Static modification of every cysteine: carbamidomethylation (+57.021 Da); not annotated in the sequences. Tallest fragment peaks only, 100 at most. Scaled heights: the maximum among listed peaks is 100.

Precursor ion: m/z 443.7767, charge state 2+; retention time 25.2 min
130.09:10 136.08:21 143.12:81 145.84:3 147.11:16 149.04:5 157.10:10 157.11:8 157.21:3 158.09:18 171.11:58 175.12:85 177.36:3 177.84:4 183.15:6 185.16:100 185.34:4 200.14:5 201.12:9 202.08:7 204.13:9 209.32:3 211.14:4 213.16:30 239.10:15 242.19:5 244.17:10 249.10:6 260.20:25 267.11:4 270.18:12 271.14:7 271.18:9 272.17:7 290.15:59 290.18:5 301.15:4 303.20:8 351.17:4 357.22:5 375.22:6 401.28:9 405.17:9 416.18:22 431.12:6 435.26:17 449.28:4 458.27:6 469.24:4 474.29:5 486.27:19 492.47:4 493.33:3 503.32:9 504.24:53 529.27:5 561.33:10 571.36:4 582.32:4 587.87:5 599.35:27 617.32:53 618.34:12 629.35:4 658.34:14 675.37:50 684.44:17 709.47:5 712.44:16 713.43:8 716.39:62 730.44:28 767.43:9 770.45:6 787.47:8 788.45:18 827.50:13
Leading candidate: RLSELLR, probability 98%
Mods: none; Calculated monoisotopic mass: 885.5396 Da; Error: -0.8 ppm; Matched intensity: 22%; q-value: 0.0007; Order not fixed by the main ion series: L2-E4
Fragment ions: 157.11 = y1-H2O, 158.09 = y1-NH3, 175.12 = y1, 271.18 = y2-NH3, 401.28 = y3, 435.26 = prec-NH3^2+, 458.27 = a4, 469.24 = b4-NH3, 486.27 = b4, 571.36 = a5, 582.32 = b5-NH3, 599.35 = b5, 684.44 = a6, 712.44 = b6, 730.44 = y6
Probable second peptide in the scan: VINSVDIK (2+), giving 147.11 = y1, 213.16 = b2, 260.20 = y2, 375.22 = y3, 474.29 = y4, 561.33 = y5, 675.37 = y6, 788.45 = y7

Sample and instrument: Species sampled: Mus musculus. Enzyme: trypsin. The instrument was Q Exactive, and the fragmentation method was HCD.